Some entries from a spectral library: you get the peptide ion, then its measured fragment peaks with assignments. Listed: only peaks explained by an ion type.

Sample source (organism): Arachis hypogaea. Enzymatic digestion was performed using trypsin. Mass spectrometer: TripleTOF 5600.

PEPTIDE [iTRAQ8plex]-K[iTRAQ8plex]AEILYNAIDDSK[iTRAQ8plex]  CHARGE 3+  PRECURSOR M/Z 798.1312
2392.373 (1000) [precursor]
451.317 (346) [y1]
1050.671 (345) [b4]
1511.891 (274) [b8]
582.377 (270) [b5^2+]
1163.780 (238) [b5]
538.341 (238) [y2]
768.409 (206) [y4]
952.523 (183) [y6]
881.477 (173) [y5]
720.935 (163) [b7^2+]
653.382 (138) [y3]
1066.550 (122) [y7]
937.592 (110) [b3]
1022.677 (101) [a4]
1624.968 (96) [b9]
136.076 (86) [imm(Y)]
808.546 (80) [b2]
1135.764 (77) [a5]
663.918 (73) [b6^2+]
1229.655 (64) [y8]
Confidence: 99%

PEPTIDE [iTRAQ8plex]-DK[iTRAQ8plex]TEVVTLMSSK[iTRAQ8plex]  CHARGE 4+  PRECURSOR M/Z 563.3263
1082.624 (1000) [b4]
451.317 (783) [y1]
1363.795 (501) [b7-H2O]
1181.697 (412) [b5]
625.371 (255) [y3]
1280.753 (240) [b6]
420.237 (206) [b1]
756.428 (200) [y4]
538.340 (177) [y2]
1153.693 (154) [a5]
305.209 (123) [intact tag]
1054.628 (103) [a4]
104.055 (88) [imm(M)]
1381.821 (84) [b7]
953.578 (83) [b3]
935.590 (73) [b3-H2O]
747.959 (73) [b8^2+]
Confidence: 99%

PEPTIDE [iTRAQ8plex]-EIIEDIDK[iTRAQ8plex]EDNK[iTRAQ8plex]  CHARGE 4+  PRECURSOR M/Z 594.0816
434.253 (1000) [b1]
547.335 (642) [b2]
451.316 (117) [y1]
519.343 (108) [a2]
660.427 (87) [b3]
406.259 (67) [a1]
680.382 (62) [y3]
1713.923 (55) [y9]
809.415 (53) [y4]
1241.709 (49) [y5]
565.369 (46) [y2]
1695.859 (43) [y9-H2O]
789.448 (40) [b4]
904.507 (40) [b5]
886.471 (32) [b5-H2O]
632.428 (30) [a3]
677.376 (24) [internal DK[iTRAQ8plex]E]
Confidence: 99%